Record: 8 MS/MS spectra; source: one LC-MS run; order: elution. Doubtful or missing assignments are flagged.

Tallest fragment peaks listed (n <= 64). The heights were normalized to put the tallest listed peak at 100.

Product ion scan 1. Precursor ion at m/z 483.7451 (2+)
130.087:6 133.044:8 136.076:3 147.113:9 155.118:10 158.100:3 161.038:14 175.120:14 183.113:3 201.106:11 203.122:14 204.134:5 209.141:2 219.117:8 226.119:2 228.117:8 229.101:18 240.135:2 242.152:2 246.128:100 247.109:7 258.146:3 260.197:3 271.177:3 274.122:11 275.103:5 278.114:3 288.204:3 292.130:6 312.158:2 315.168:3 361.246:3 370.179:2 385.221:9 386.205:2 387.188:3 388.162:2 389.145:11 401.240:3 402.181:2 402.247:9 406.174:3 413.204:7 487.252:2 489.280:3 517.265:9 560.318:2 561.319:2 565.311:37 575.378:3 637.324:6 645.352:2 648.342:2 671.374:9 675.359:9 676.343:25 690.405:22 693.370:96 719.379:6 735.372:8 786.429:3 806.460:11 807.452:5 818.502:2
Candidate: C[Carbamidomethyl]IQYNIR
Match probability: 99%
Precursor mass error: +0.4 ppm
Intensity explained: 56%
Annotated peaks:
130.087 6 unassigned
133.044 8 a1
136.076 3 Y immonium
147.113 9 unassigned
155.118 10 unassigned
158.100 3 unassigned
161.038 14 unassigned
175.120 14 y1
183.113 3 unassigned
201.106 11 unassigned
203.122 14 unassigned
204.134 5 unassigned
209.141 2 unassigned
219.117 8 unassigned
226.119 2 unassigned
228.117 8 unassigned
229.101 18 unassigned
240.135 2 unassigned
242.152 2 internal-IQ
246.128 100 a2
247.109 7 unassigned
258.146 3 unassigned
260.197 3 unassigned
271.177 3 y2-NH3
274.122 11 b2
275.103 5 unassigned
278.114 3 internal-YN
288.204 3 y2
292.130 6 internal-QY
312.158 2 unassigned
315.168 3 unassigned
361.246 3 unassigned
370.179 2 unassigned
385.221 9 y3-NH3
386.205 2 unassigned
387.188 3 unassigned
388.162 2 unassigned
389.145 11 unassigned
401.240 3 unassigned
402.181 2 b3
402.247 9 y3
406.174 3 internal-QYN
413.204 7 unassigned
487.252 2 unassigned
489.280 3 unassigned
517.265 9 unassigned
560.318 2 unassigned
561.319 2 unassigned
565.311 37 y4
575.378 3 unassigned
637.324 6 unassigned
645.352 2 unassigned
648.342 2 unassigned
671.374 9 unassigned
675.359 9 unassigned
676.343 25 y5-NH3
690.405 22 unassigned
693.370 96 y5
719.379 6 unassigned
735.372 8 unassigned
786.429 3 unassigned
806.460 11 y6
807.452 5 unassigned
818.502 2 unassigned

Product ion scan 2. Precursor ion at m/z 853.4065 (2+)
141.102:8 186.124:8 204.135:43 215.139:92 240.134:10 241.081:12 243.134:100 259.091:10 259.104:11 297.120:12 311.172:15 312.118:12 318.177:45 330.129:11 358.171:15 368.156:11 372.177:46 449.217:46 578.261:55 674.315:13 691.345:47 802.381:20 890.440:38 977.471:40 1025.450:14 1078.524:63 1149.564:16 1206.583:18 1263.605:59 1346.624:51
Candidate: not identified

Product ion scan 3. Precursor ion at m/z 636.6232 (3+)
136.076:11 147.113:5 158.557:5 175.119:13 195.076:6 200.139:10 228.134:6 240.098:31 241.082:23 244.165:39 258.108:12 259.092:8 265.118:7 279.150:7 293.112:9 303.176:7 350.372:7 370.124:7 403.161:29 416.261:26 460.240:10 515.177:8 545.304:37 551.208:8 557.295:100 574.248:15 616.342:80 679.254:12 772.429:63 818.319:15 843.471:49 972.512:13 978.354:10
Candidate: EQYEEEQEAK[Formyl]AELQR
Match probability: 90%
Precursor mass error: -3.5 ppm
Intensity explained: 65%
Annotated peaks:
136.076 11 Y immonium
147.113 5 unassigned
158.557 5 unassigned
175.119 13 y1
195.076 6 unassigned
200.139 10 internal-AK[Formyl]-CO
228.134 6 internal-AK[Formyl]
240.098 31 b2-H2O
241.082 23 b2-NH3
244.165 39 unassigned
258.108 12 b2
259.092 8 internal-EE
265.118 7 internal-YE-CO
279.150 7 unassigned
293.112 9 internal-YE
303.176 7 y2
350.372 7 unassigned
370.124 7 unassigned
403.161 29 b3-H2O
416.261 26 y3
460.240 10 unassigned
515.177 8 unassigned
545.304 37 y4
551.208 8 unassigned
557.295 100 unassigned
574.248 15 unassigned
616.342 80 y5
679.254 12 b5
772.429 63 y6
818.319 15 unassigned
843.471 49 y7
972.512 13 y8
978.354 10 unassigned

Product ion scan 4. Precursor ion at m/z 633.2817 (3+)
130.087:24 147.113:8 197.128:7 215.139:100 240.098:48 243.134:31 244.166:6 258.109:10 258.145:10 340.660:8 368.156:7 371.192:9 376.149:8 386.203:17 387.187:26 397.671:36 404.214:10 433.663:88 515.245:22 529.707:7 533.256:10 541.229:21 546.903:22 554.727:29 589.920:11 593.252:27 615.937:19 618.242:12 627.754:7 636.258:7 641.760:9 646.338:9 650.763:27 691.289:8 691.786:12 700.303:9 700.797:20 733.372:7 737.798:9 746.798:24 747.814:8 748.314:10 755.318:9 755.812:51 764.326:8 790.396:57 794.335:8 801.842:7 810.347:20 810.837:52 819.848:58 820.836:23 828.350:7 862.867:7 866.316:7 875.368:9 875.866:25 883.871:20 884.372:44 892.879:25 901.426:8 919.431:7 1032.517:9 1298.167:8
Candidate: LEQQVDDLEGSLEQEK with a calcium ion in place of two protons (+37.947 Da) (unlocalised)
Match probability: 90%
Annotated peaks:
130.087 24 y1-NH3
147.113 8 y1
197.128 7 unassigned
215.139 100 a2
240.098 48 internal-EQ-H2O
243.134 31 b2
244.166 6 unassigned
258.109 10 internal-EQ
258.145 10 y2-H2O
340.660 8 unassigned
368.156 7 unassigned
371.192 9 b3
376.149 8 unassigned
386.203 17 y3-H2O
387.187 26 y3-NH3
397.671 36 unassigned
404.214 10 y3
433.663 88 unassigned
515.245 22 y4-H2O
529.707 7 unassigned
533.256 10 y4
541.229 21 unassigned
546.903 22 unassigned
554.727 29 unassigned
589.920 11 unassigned
593.252 27 y10²⁺
615.937 19 unassigned
618.242 12 unassigned
627.754 7 unassigned
636.258 7 unassigned
641.760 9 y11-H2O²⁺
646.338 9 y5
650.763 27 y11²⁺
691.289 8 y12-H2O²⁺
691.786 12 y12-NH3²⁺
700.303 9 y12²⁺
700.797 20 unassigned
733.372 7 y6
737.798 9 unassigned
746.798 24 unassigned
747.814 8 unassigned
748.314 10 unassigned
755.318 9 y13-H2O²⁺
755.812 51 y13-NH3²⁺
764.326 8 y13²⁺
790.396 57 y7
794.335 8 unassigned
801.842 7 unassigned
810.347 20 unassigned
810.837 52 unassigned
819.848 58 y14-NH3²⁺
820.836 23 unassigned
828.350 7 y14²⁺
862.867 7 unassigned
866.316 7 b7
875.368 9 unassigned
875.866 25 unassigned
883.871 20 y15-H2O²⁺
884.372 44 y15-NH3²⁺
892.879 25 y15²⁺
901.426 8 y8-H2O
919.431 7 y8
1032.517 9 y9
1298.167 8 unassigned

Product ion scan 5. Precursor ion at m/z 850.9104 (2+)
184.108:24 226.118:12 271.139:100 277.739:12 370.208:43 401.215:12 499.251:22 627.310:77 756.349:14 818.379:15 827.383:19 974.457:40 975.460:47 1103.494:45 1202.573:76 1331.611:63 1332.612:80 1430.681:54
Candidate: [Carbamidomethyl]-VNVEVEFAEPEPER
Match probability: 65%
Annotated peaks:
184.108 24 unassigned
226.118 12 unassigned
271.139 100 b2
277.739 12 unassigned
370.208 43 b3
401.215 12 y3
499.251 22 b4
627.310 77 y5
756.349 14 y6
818.379 15 unassigned
827.383 19 y7
974.457 40 y8
975.460 47 y8 isotope
1103.494 45 y9
1202.573 76 y10
1331.611 63 y11
1332.612 80 y11 isotope
1430.681 54 y12

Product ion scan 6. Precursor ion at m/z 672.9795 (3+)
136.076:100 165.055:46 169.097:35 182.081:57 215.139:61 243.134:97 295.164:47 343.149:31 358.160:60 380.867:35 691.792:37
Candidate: IEDMAMM[Oxidation]THLHEPAVLY
Match probability: 25%
Close rivals: IEDMAM[Oxidation]MTHLHEPAVLY (confidence 25%); IEDMAMMTHLHEP[Oxidation]AVLY (confidence 10%); IEDM[Oxidation]AMMTHLHEPAVLY (confidence 10%)
The site of the modification is ambiguous.
Annotated peaks (first sequence):
136.076 100 Y immonium
165.055 46 unassigned
169.097 35 internal-PA
182.081 57 y1
215.139 61 a2
243.134 97 b2
295.164 47 y2
343.149 31 unassigned
358.160 60 b3
380.867 35 unassigned
691.792 37 unassigned

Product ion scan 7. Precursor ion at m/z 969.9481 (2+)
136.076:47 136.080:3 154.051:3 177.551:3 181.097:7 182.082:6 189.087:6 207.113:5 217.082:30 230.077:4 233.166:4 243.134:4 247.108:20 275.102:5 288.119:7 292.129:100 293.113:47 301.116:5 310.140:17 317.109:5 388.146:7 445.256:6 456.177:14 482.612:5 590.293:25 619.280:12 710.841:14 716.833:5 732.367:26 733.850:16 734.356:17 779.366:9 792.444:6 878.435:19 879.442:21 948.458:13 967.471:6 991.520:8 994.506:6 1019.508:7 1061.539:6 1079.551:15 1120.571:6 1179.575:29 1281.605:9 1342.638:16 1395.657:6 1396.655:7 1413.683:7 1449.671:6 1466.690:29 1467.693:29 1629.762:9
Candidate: SEAPPHIFSISDNAYQY
Match probability: 99%
Precursor mass error: +1.1 ppm
Intensity explained: 70%
Annotated peaks:
136.076 47 Y immonium
136.080 3 unassigned
154.051 3 unassigned
177.551 3 unassigned
181.097 7 unassigned
182.082 6 y1
189.087 6 a2
207.113 5 unassigned
217.082 30 b2
230.077 4 internal-DN
233.166 4 unassigned
243.134 4 unassigned
247.108 20 unassigned
275.102 5 unassigned
288.119 7 b3
292.129 100 y2-H2O
293.113 47 y2-NH3
301.116 5 internal-DNA
310.140 17 y2
317.109 5 internal-SDN
388.146 7 internal-SDNA
445.256 6 internal-PPHI
456.177 14 y3-NH3
482.612 5 unassigned
590.293 25 unassigned
619.280 12 b6
710.841 14 unassigned
716.833 5 unassigned
732.367 26 b7
733.850 16 b14²⁺
734.356 17 b14²⁺ isotope
779.366 9 unassigned
792.444 6 unassigned
878.435 19 unassigned
879.442 21 b8
948.458 13 b9-H2O
967.471 6 unassigned
991.520 8 unassigned
994.506 6 unassigned
1019.508 7 unassigned
1061.539 6 b10-H2O
1079.551 15 b10
1120.571 6 unassigned
1179.575 29 unassigned
1281.605 9 b12
1342.638 16 unassigned
1395.657 6 b13
1396.655 7 b13 isotope
1413.683 7 unassigned
1449.671 6 b14-NH3
1466.690 29 b14
1467.693 29 b14 isotope
1629.762 9 b15

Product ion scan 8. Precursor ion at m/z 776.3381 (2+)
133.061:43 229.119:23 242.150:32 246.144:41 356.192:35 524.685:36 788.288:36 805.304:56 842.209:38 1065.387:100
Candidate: M[Oxidation]EGDLNEMEIQLN
Match probability: 80%
Close rivals: MEGDLNEM[Oxidation]EIQLN (confidence 5%)
The site of the modification is ambiguous.
Annotated peaks (first sequence):
133.061 43 y1
229.119 23 y2-NH3
242.150 32 internal-IQ
246.144 41 y2
356.192 35 y3-H2O
524.685 36 unassigned
788.288 36 b7-NH3
805.304 56 b7
842.209 38 unassigned
1065.387 100 b9

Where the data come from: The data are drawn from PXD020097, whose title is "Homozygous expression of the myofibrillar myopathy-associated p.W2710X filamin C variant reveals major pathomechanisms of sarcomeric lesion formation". Organism(s): Mus musculus. Recorded for this sample: material: soleus muscle fiber sarcoplasm, laser-microdissected; extract: tryptic digest. The proteins had been digested by trypsin. Recorded on Q Exactive.